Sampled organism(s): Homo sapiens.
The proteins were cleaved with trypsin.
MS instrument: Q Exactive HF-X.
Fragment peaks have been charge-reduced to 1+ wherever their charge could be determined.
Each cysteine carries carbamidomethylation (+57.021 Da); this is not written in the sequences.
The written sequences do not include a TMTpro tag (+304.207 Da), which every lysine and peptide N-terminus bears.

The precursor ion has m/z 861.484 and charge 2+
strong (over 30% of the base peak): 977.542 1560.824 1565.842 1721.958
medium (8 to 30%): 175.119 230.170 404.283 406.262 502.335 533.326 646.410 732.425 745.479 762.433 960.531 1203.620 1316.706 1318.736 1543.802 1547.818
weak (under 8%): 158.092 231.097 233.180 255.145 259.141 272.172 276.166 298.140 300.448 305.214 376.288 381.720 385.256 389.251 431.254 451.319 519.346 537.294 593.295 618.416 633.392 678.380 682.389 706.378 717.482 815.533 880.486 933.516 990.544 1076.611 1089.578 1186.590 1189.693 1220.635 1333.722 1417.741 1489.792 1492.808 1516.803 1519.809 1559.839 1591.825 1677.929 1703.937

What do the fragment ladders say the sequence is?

Precursor m/z 861.484, charge 2+, neutral mass 1720.953 Da.

With water plus a proton (19.018) as the starting point, the y ladder from the C-terminus reads:
y1 175.119: +156.101 = R
y2 276.166: +101.047 = T
y3 389.251: +113.085 = L/I
y4 502.335: +113.084 = L/I
y6 732.425: +230.090 = a gap that fits E + T, or M + V (order open)
y8 960.531: +228.106 = a gap that fits D + L/I, or E + V, or M + P (order open)
y9 1089.578: +129.047 = E
y10 1203.620: +114.042 = N
y11 1316.706: +113.086 = L/I
Intact peptide (MH+) less the final y ion: 405.25 = T with the terminal +304.21

b series (read from the N-terminus; start 1.007, a proton):
b1 406.262: +405.255 = T with the terminal +304.21
b2 519.346: +113.084 = L/I
b3 633.392: +114.046 = N
b4 762.433: +129.041 = E
b6 990.544: +228.111 = a gap that fits D + L/I, or E + V, or M + P (order open)
b8 1220.635: +230.091 = a gap that fits E + T, or M + V (order open)
b9 1333.722: +113.087 = L/I
Mass difference, last b ion to MH+ minus H2O: 370.23 = a gap that this step does not resolve

From these steps alone: TLNE[228.111][230.091]LLTR. Read L as L or I.

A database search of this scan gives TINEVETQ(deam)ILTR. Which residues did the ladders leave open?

Gap 228.111 -> VE (228.111)
Gap 230.091 -> TQ(deam) (230.090)
The whole peptide comes to 1720.953 Da, against 1720.953 measured.

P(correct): 98%
Peak assignments: [(158.092, "y1-NH3"), (175.119, "y1"), (259.141, "y2-NH3"), (276.166, "y2"), (305.214, "tag ion"), (389.251, "y3"), (406.262, "b1"), (502.335, "y4"), (519.346, "b2"), (633.392, "b3"), (732.425, "y6"), (762.433, "b4"), (960.531, "y8"), (990.544, "b6"), (1089.578, "y9"), (1186.590, "y10-NH3"), (1203.620, "y10"), (1220.635, "b8"), (1316.706, "y11"), (1333.722, "b9"), (1721.958, "parent")]